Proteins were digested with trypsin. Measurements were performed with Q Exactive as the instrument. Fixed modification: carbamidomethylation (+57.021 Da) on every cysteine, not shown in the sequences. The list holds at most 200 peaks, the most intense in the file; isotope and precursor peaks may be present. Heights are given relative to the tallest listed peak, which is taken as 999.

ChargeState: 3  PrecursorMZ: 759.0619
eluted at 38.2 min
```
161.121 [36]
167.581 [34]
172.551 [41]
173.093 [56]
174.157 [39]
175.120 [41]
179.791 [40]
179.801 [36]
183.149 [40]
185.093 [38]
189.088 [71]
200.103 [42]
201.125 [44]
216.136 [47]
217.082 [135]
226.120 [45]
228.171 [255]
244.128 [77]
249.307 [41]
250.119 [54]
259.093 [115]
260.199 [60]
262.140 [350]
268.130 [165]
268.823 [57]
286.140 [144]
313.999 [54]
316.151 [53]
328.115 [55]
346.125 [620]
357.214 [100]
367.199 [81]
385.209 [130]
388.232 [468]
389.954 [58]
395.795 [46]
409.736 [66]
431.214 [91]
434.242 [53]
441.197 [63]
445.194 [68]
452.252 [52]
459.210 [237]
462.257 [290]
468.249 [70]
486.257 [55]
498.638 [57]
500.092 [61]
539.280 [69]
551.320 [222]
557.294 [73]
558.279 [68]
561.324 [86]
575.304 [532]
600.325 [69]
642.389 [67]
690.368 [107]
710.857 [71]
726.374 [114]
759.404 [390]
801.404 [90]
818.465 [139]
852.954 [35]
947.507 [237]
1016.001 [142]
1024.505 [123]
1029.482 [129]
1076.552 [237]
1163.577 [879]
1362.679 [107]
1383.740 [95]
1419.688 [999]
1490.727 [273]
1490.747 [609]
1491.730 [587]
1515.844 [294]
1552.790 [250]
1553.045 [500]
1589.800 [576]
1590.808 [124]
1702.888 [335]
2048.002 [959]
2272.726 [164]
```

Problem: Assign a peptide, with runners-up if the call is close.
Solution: VKSEEIVAGAQSEEKEVSIDK
How sure: 0.99
Other contenders: none

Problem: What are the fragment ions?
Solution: 189.088 (int(SE-CO)); 200.103 (int(AQ)); 201.125 (int(SI)); 216.136 (int(KS)); 217.082 (int(SE)); 228.171 (b2); 244.128 (y2-H2O); 259.093 (int(EE)); 262.140 (y2); 316.151 (int(EVS)); 328.115 (int(SEE-H2O)); 346.125 (int(SEE)); 357.214 (y3-H2O); 409.736 (y7^2); 459.210 (int(SEEI)); 462.257 (y4); 486.257 (int(EKEV)); 561.324 (y5); 600.325 (b12^2); 690.368 (y6); 818.465 (y7); 947.507 (y8); 1016.001 (y19-NH3^2); 1024.505 (y19^2); 1076.552 (y9); 1163.577 (y10); 1362.679 (y12); 1419.688 (y13); 1490.727 (y14); 1589.800 (y15); 1590.808 (y15+i); 1702.888 (y16); 2048.002 (y19)

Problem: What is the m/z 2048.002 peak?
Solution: It is y19 at m/z 2048.002: the last 19 residues (SEEIVAGAQSEEKEVSIDK), charge 1+.

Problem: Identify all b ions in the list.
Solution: b2 and b12.